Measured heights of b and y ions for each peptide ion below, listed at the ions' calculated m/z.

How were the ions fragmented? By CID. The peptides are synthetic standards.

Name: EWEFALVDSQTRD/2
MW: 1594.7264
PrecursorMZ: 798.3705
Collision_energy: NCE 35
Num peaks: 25
290.146 4 y(2)
316.129 4 b(2)
391.194 12 y(3)
445.172 5 b(3)
502.754 2 y(9)²⁺
519.252 8 y(4)
576.288 2 y(10)²⁺
592.240 4 b(4)
606.284 31 y(5)
640.810 2 y(11)²⁺
663.277 16 b(5)
721.311 100 y(6)
731.852 32 b(12)²⁺
733.849 3 y(12)²⁺
776.361 32 b(6)
820.380 65 y(7)
875.430 39 b(7)
933.464 52 y(8)
990.457 10 b(8)
1004.501 28 y(9)
1077.489 6 b(9)
1151.569 20 y(10)
1205.547 9 b(10)
1280.612 9 y(11)
1306.595 5 b(11)

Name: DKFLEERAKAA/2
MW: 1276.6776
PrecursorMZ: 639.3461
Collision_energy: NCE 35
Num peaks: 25
244.129 7 b(2)
289.187 2 y(3)
317.166 1 b(5)²⁺
323.188 1 y(6)²⁺
360.224 2 y(4)
387.709 1 y(7)²⁺
391.198 13 b(3)
444.251 2 y(8)²⁺
459.738 5 b(7)²⁺
495.256 3 b(8)²⁺
504.282 12 b(4)
516.325 12 y(5)
517.785 15 y(9)²⁺
559.304 100 b(9)²⁺
581.833 93 y(10)²⁺
594.822 99 b(10)²⁺
633.324 5 b(5)
645.368 13 y(6)
762.367 6 b(6)
774.410 23 y(7)
887.495 32 y(8)
918.468 6 b(7)
989.505 5 b(8)
1034.563 33 y(9)
1117.600 2 b(9)

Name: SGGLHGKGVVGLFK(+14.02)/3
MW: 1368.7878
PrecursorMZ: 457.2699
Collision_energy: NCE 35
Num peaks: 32
145.061 7 b(2)
161.128 4 y(1)
202.082 9 b(3)
289.189 16 y(5)²⁺
308.197 10 y(2)
315.166 5 b(4)
319.174 12 b(7)²⁺
338.723 5 y(6)²⁺
347.685 4 b(8)²⁺
367.234 1 y(7)²⁺
397.219 63 b(9)²⁺
421.281 11 y(3)
431.281 4 y(8)²⁺
446.754 64 b(10)²⁺
452.225 10 b(5)
475.264 5 b(11)²⁺
478.302 100 y(4)
509.247 4 b(6)
528.322 77 y(10)²⁺
531.806 6 b(12)²⁺
577.371 90 y(5)
584.864 10 y(11)²⁺
605.341 5 b(13)²⁺
613.374 51 y(12)²⁺
637.342 17 b(7)
641.885 53 y(13)²⁺
676.439 7 y(6)
694.363 6 b(8)
733.461 28 y(7)
793.432 15 b(9)
861.556 2 y(8)
918.577 2 y(9)

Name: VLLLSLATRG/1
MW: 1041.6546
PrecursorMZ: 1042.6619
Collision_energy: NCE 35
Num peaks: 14
326.244 6 b(3)
333.188 2 y(3)
404.225 5 y(4)
439.328 5 b(4)
517.309 8 y(5)
526.360 14 b(5)
604.341 8 y(6)
639.444 9 b(6)
710.481 11 b(7)
717.425 8 y(7)
811.529 5 b(8)
830.509 8 y(8)
943.594 4 y(9)
967.630 100 b(9)

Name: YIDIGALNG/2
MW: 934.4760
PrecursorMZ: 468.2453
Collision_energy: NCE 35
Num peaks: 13
190.082 13 y(2)
277.155 6 b(2)
303.166 36 y(3)
374.203 33 y(4)
392.182 14 b(3)
431.225 40 y(5)
505.266 35 b(4)
544.309 11 y(6)
562.287 10 b(5)
633.324 100 b(6)
659.336 5 y(7)
746.408 55 b(7)
860.451 3 b(8)

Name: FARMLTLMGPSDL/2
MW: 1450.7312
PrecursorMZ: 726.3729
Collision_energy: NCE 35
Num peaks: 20
375.214 6 b(3)
431.214 16 y(4)
482.759 3 b(8)²⁺
488.235 64 y(5)
506.254 3 b(4)
559.796 2 b(10)²⁺
603.312 6 b(11)²⁺
617.320 2 y(11)²⁺
619.276 55 y(6)
652.839 6 y(12)²⁺
660.826 28 b(12)²⁺
720.386 4 b(6)
732.360 3 y(7)
833.470 60 b(7)
946.491 3 y(9)
964.511 100 b(8)
1021.532 31 b(9)
1077.532 3 y(10)
1205.617 2 b(11)
1233.633 1 y(11)

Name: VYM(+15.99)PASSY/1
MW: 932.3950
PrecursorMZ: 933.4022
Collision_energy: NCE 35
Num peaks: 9
356.145 2 y(3)
410.174 5 b(3)
427.182 1 y(4)
524.235 100 y(5)
578.264 21 b(5)
665.296 21 b(6)
671.271 24 y(6)
752.328 31 b(7)
834.334 1 y(7)

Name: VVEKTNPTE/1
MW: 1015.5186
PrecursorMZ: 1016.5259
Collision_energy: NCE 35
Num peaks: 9
346.161 5 y(3)
456.282 11 b(4)
460.204 3 y(4)
557.329 14 b(5)
671.372 100 b(6)
689.346 19 y(6)
768.425 11 b(7)
818.389 28 y(7)
869.473 19 b(8)

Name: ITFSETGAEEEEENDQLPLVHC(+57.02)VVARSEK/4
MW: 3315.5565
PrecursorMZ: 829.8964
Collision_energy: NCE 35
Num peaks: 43
394.735 2 y(7)²⁺
543.280 3 y(9)²⁺
578.282 3 b(5)
584.314 1 y(15)³⁺
592.814 2 y(10)²⁺
622.328 4 y(16)³⁺
649.356 1 y(11)²⁺
665.342 4 y(17)³⁺
679.330 3 b(6)
689.394 2 y(6)
697.882 39 y(12)²⁺
708.357 4 y(18)³⁺
736.351 2 b(7)
751.371 5 y(19)³⁺
754.424 15 y(13)²⁺
788.462 3 y(7)
794.385 9 y(20)³⁺
807.388 8 b(8)
818.454 10 y(14)²⁺
837.399 1 y(21)³⁺
861.078 6 y(22)³⁺
875.967 23 y(15)²⁺
880.085 26 y(23)³⁺
913.768 30 y(24)³⁺
932.989 30 y(16)²⁺
936.431 5 b(9)
948.493 1 y(8)
956.782 14 y(25)³⁺
985.793 47 y(26)³⁺
997.510 20 y(17)²⁺
1014.477 1 b(27)³⁺
1034.816 100 y(27)³⁺
1057.491 2 b(28)³⁺
1062.031 15 y(18)²⁺
1065.474 5 b(10)
1068.498 19 y(28)³⁺
1126.552 7 y(19)²⁺
1191.074 3 y(20)²⁺
1194.516 3 b(11)
1255.595 1 y(21)²⁺
1319.624 1 y(23)²⁺
1323.559 2 b(12)
1452.601 1 b(13)

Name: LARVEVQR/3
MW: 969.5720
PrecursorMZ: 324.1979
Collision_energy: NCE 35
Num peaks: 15
175.119 5 y(1)
185.128 5 b(2)
201.627 3 y(3)²⁺
220.653 2 b(4)²⁺
285.174 10 b(5)²⁺
303.178 19 y(2)
315.682 10 y(5)²⁺
334.708 2 b(6)²⁺
341.230 2 b(3)
393.733 34 y(6)²⁺
398.737 2 b(7)²⁺
402.246 14 y(3)
429.251 100 y(7)²⁺
440.298 1 b(4)
569.341 5 b(5)